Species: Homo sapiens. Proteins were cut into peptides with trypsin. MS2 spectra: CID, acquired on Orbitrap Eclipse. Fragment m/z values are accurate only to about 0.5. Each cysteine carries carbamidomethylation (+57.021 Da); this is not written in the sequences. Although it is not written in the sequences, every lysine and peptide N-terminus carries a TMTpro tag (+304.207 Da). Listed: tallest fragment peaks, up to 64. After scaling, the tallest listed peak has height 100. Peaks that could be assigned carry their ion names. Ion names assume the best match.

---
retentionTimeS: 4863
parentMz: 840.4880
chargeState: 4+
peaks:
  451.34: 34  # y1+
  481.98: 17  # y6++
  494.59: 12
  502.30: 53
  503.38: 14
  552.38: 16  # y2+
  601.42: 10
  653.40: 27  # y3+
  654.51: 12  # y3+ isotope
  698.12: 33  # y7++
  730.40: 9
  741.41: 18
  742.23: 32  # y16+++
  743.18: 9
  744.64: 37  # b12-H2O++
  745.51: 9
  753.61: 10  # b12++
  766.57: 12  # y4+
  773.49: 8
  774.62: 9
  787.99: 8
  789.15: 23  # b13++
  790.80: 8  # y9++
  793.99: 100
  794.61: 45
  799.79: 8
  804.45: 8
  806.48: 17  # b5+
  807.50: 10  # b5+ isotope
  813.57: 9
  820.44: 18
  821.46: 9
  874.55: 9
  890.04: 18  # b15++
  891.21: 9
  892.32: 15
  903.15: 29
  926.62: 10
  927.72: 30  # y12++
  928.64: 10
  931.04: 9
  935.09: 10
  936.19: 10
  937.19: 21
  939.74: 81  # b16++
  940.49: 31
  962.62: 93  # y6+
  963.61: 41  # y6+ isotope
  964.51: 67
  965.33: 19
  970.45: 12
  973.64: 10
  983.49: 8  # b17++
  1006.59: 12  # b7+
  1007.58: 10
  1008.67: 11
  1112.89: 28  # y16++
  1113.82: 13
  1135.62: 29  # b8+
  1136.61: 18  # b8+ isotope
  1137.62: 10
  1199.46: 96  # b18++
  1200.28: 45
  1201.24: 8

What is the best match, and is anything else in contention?
MGTLVSLEPSSVASDVSKPVLTTK
Est. probability: 99%